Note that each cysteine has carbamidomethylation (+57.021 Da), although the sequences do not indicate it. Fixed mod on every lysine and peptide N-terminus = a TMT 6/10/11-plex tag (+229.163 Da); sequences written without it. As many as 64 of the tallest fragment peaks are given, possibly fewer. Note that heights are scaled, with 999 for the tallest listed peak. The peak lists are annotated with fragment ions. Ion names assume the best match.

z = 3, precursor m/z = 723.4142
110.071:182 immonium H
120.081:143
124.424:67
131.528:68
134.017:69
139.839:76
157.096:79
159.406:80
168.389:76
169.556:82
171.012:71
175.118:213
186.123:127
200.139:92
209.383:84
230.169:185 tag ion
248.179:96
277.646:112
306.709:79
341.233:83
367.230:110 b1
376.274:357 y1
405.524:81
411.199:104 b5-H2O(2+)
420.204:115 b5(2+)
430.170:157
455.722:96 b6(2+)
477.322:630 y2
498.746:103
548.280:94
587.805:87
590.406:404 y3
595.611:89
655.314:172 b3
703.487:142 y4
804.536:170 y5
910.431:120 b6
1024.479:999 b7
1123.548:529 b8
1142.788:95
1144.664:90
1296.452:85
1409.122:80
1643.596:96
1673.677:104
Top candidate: HQCPSANVLQTLLTK, near certain
Modified residues: only the fixed ones; Theoretical neutral mass: 2167.2189 Da; Matched intensity: 60%; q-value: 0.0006; Protein: Adenylyl cyclase-associated protein (NEMVEDRAFT_v1g161560, A7RQH5); Observed mass: 2167.221 Da; Order not fixed by the main ion series: Q2-C3, P4-S5, L9-Q10

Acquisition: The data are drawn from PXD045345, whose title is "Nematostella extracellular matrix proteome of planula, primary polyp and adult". The specimen is from Nematostella vectensis. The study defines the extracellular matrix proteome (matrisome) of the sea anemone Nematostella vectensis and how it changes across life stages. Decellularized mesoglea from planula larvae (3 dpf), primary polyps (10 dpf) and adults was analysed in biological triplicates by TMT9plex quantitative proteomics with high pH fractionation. Sample conditions: material: decellularized mesoglea (extracellular matrix). The proteins underwent trypsin digestion. The experiment used Q Exactive as its mass spectrometer.